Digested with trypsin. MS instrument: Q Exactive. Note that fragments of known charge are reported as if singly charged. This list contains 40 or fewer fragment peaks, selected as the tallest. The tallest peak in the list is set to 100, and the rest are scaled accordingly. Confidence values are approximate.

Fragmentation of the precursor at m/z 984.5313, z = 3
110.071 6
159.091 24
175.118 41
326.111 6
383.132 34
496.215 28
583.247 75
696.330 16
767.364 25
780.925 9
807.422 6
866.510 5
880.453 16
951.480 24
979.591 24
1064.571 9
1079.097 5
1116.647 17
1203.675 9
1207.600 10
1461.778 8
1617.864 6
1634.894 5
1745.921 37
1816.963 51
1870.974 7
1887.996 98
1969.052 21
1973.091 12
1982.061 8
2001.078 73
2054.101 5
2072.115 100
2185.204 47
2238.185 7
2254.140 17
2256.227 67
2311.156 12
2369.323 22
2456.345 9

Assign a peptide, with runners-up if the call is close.
1. VRPGETLLIHSGSGGVGQAAIAIALSLGC(+47.98)R: 90%

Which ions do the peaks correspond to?
175.118 [y1], 326.111 [y2], 383.132 [y3], 496.215 [y4], 583.247 [y5], 696.330 [y6], 767.364 [y7], 880.453 [y8], 951.480 [y9], 1064.571 [y10], 866.510 [b8], 979.591 [b9], 1116.647 [b10], 1203.675 [b11], 1461.778 [b15], 780.925 [b16^2+], 1617.864 [b17], 1745.921 [b18], 1816.963 [b19], 1887.996 [b20], 2001.078 [b21], 2072.115 [b22], 2185.204 [b23], 2256.227 [b24], 2369.323 [b25], 2456.345 [b26], 1870.974 [b20-NH3], 2054.101 [b22-H2O], 1973.091 [a21], 110.071 [H immonium]

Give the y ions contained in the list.
y1, y2, y3, y4, y5, y6, y7, y8, y9 and y10.

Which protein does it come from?
Fatty acid synthase (FASN, P49327), residues 1665 to 1694.

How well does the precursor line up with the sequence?
We calculate m/z 984.5292, so the error is +2.1 ppm.